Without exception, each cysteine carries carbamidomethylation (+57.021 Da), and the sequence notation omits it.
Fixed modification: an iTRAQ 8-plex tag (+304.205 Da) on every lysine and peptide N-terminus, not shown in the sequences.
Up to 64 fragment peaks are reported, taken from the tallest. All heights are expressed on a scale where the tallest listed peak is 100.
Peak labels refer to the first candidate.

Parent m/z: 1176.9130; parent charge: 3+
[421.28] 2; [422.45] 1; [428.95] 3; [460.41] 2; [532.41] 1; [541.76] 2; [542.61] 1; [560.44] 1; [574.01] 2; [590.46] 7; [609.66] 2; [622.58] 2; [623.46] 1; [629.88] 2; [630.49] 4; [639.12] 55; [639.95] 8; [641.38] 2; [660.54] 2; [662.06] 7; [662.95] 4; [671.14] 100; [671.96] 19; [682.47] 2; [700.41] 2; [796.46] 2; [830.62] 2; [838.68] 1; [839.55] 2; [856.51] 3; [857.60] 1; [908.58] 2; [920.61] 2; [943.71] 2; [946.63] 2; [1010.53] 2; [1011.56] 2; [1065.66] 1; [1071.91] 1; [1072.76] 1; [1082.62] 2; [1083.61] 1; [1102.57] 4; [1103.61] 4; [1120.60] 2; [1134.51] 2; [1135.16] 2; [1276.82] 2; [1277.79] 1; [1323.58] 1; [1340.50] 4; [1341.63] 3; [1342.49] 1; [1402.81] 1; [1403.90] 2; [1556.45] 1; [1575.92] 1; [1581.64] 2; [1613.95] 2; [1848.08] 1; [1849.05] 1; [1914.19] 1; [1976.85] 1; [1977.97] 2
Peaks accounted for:
y(9) 2+ 574.01
y(10) 2+ +P 622.58
y(11) +P 1340.50
y(11) 2+ 671.14
b(3) +NLQ 660.54
y(11) isotope 1341.63
Peptide call: NLQGLLQM[+15.9949]AITAGSEEPDPPPEPM[+15.9949]SEERR
Reliability: 0.99
Modifications: oxidation on M8 and oxidation on M24
Chemical formula: C141[13C]7H242N41[15N]O53S2
Theoretical neutral mass: 3527.7179 Da
Mass error: -0.2 ppm
Bond coverage: 4 of 28
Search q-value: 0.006
Protein match: Hsp70-binding protein 1 (Hspbp1, Q6IMX7)
Protein positions: 42-70
Residues the ladder does not order: N1-Q3, G4-D18, P21-R29

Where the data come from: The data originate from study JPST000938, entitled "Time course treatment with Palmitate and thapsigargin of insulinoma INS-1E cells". The sample material stems from Rattus rattus. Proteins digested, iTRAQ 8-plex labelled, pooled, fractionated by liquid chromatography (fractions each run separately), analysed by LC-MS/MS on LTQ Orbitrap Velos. Sample conditions: material: INS-1E insulinoma cells; strain: INS-1E. Proteolytic enzyme: trypsin. Instrument and fragmentation method: LTQ Orbitrap Velos, CID. Expect fragment mass errors of up to 0.5 m/z.